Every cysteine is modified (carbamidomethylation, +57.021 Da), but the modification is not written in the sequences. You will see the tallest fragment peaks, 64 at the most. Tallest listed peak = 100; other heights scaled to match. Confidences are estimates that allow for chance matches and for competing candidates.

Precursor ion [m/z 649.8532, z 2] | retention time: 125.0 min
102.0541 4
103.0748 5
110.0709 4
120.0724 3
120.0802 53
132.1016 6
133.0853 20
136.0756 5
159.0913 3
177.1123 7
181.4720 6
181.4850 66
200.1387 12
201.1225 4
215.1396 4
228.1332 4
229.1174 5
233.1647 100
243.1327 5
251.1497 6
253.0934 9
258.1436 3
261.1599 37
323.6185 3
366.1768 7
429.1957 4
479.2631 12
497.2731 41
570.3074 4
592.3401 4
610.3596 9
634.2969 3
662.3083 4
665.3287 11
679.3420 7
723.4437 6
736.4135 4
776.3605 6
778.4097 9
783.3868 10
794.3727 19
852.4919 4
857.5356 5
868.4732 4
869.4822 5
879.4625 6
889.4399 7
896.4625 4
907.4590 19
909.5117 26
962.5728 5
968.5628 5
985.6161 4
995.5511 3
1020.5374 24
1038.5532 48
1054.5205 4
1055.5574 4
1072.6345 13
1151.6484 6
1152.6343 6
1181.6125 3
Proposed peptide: FLEGELIHDLL
Confidence in the match: 0.99
Modifications: none
Formula: C61H95N13O18
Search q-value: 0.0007
Protein: Eukaryotic translation initiation factor 3 subunit M (EIF3M, Q7L2H7)
Protein's organism: Homo sapiens
Neutral mass: 1297.692 Da
Peak assignments:
102.0541 4 imm(E)
103.0748 5 none
110.0709 4 imm(H)
120.0724 3 none
120.0802 53 imm(F)
132.1016 6 y1
133.0853 20 none
136.0756 5 none
159.0913 3 none
177.1123 7 none
181.4720 6 none
181.4850 66 none
200.1387 12 none
201.1225 4 internal DL-28
215.1396 4 none
228.1332 4 none
229.1174 5 internal DL
233.1647 100 a2
243.1327 5 none
251.1497 6 internal IH
253.0934 9 internal HD
258.1436 3 none
261.1599 37 b2
323.6185 3 none
366.1768 7 internal IHD
429.1957 4 none
479.2631 12 y4-18
497.2731 41 y4
570.3074 4 none
592.3401 4 y5-18
610.3596 9 y5
634.2969 3 none
662.3083 4 none
665.3287 11 none
679.3420 7 none
723.4437 6 y6
736.4135 4 none
776.3605 6 none
778.4097 9 none
783.3868 10 none
794.3727 19 none
852.4919 4 y7
857.5356 5 none
868.4732 4 none
869.4822 5 none
879.4625 6 none
889.4399 7 none
896.4625 4 none
907.4590 19 none
909.5117 26 y8
962.5728 5 none
968.5628 5 none
985.6161 4 none
995.5511 3 none
1020.5374 24 y9-18
1038.5532 48 y9
1054.5205 4 b9
1055.5574 4 none
1072.6345 13 none
1151.6484 6 y10
1152.6343 6 none
1181.6125 3 none

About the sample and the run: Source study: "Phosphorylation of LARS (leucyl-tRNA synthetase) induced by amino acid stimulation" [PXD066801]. The sample was sourced from Homo sapiens. The study asks which post-translational modifications leucyl-tRNA synthetase (LARS) acquires when cells are stimulated with amino acids, linked to its lysosomal, mTORC1-activating role. FLAG-tagged LARS expressed in HEK293T cells was affinity-purified after 24 h amino acid starvation or after 1 h amino acid restimulation, and the LARS gel band was analysed for phosphorylation. Recorded for this sample: strain: HEK293T; material: cells; genotype: overexpression of FLAG-tagged LARS; extract: anti-FLAG affinity purification, in-gel digest of LARS band. The sample was digested using trypsin. Acquired on Orbitrap Eclipse.